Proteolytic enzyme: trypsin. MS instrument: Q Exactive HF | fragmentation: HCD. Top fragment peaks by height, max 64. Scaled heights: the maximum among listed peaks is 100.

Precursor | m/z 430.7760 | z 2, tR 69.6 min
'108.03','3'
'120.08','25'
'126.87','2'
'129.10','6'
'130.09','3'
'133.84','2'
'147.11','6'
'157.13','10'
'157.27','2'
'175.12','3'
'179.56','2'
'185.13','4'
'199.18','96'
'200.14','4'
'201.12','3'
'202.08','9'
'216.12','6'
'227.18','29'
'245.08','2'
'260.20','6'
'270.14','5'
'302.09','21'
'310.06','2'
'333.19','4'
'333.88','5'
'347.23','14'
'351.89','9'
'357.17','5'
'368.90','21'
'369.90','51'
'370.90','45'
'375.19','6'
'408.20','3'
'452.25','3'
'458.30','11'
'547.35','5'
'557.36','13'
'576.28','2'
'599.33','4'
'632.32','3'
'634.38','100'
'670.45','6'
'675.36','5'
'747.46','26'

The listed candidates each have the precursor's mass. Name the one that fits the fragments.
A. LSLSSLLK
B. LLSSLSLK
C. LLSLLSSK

Answer B: LLSSLSLK. The counts of b and y ions that match are 5 for A, 7 for B and 5 for C.

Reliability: confident
Assigned peaks:
y1 147.11
y2 260.20
y3 347.23
y5 547.35
y6 634.38
y7 747.46
b2 227.18
y1-H2O 129.10
y1-NH3 130.09
a2 199.18
internal LS 201.12
internal SSLS 375.19